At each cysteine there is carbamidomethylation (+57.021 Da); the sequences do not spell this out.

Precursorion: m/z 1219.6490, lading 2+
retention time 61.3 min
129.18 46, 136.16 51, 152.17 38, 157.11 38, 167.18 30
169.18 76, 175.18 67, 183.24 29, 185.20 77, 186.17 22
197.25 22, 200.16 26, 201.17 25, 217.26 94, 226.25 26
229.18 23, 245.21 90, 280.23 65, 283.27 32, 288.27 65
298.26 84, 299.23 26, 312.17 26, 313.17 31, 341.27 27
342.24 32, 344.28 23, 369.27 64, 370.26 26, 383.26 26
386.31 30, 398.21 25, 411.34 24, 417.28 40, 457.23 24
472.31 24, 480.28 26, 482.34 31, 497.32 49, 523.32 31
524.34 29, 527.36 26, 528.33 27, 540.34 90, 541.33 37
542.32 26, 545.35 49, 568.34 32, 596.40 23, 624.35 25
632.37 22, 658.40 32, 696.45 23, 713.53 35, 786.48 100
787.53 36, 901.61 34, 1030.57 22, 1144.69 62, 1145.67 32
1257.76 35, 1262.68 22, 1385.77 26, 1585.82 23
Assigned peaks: 157.11 -> y1-H2O, 175.18 -> y1, 217.26 -> a2, 245.21 -> b2, 288.27 -> y2, 341.27 -> b3-NH3, 417.28 -> y3, 527.36 -> y4-H2O, 528.33 -> y4-NH3, 542.32 -> b5, 545.35 -> y4, 658.40 -> y5, 786.48 -> y6, 787.53 -> y6 isotope, 901.61 -> y7, 1030.57 -> y8, 1144.69 -> y9, 1145.67 -> y9 isotope, 1257.76 -> y10, 1385.77 -> y11
Proposed sequence: LMIPSLAQAQQLNEDQIQELR
Conf.: fairly high, 90%
Mods: none; Elemental formula: C104H176N30O35S; Monoisotopic mass: 2437.2635 Da; Precursor mass error: +8.2 ppm; Backbone bonds with an ion: 13 of 20; Neutral mass: 2437.283 Da; Order taken from the database: L1-M2, I3-S5, L6-Q10

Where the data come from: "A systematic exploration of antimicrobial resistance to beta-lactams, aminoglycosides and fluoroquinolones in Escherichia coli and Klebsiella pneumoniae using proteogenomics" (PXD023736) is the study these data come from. Sampled organism(s): Escherichia coli. The sample: material: cell pellet; medium: Mueller-Hinton II broth; time: overnight culture. The digestion used trypsin. For these measurements the instrument was Orbitrap Fusion Lumos and fragmentation was done by HCD. Fragment tolerance: 0.5 m/z.